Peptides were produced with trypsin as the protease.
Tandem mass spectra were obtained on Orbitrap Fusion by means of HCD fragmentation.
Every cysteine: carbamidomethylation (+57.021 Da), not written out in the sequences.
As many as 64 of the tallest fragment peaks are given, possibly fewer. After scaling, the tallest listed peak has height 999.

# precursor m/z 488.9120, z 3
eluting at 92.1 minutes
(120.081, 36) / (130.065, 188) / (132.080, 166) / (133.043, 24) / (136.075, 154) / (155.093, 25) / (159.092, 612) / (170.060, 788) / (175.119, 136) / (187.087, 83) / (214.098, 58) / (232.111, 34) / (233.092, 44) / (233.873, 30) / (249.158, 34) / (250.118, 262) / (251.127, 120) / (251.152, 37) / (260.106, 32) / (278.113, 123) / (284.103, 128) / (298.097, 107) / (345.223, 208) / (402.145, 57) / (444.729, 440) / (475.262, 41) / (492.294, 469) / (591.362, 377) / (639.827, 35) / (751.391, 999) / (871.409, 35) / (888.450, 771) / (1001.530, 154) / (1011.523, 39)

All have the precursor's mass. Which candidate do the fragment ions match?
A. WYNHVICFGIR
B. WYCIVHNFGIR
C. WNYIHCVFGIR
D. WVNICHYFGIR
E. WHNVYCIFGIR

(C)
Matches (b and y ions) = 5 for A, 4 for B, 9 for C, 4 for D and 4 for E.

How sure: 99%
Fragment assignments: 175.119 -> y1 +R; 345.223 -> y3 +GI; 492.294 -> y4 +F; 591.362 -> y5 +V; 751.391 -> y6 +C; 888.450 -> y7 +H; 444.729 -> y7^2; 1001.530 -> y8 +I; 639.827 -> y10^2 +NY; 475.262 -> y4-NH3; 284.103 -> b2-NH3; 232.111 -> int. CV-CO; 250.118 -> int. NY-CO; 251.152 -> int. IH; 260.106 -> int. CV; 278.113 -> int. NY; 298.097 -> int. HC; 120.081 -> immonium F; 133.043 -> immonium C(cam); 136.075 -> immonium Y; 159.092 -> immonium W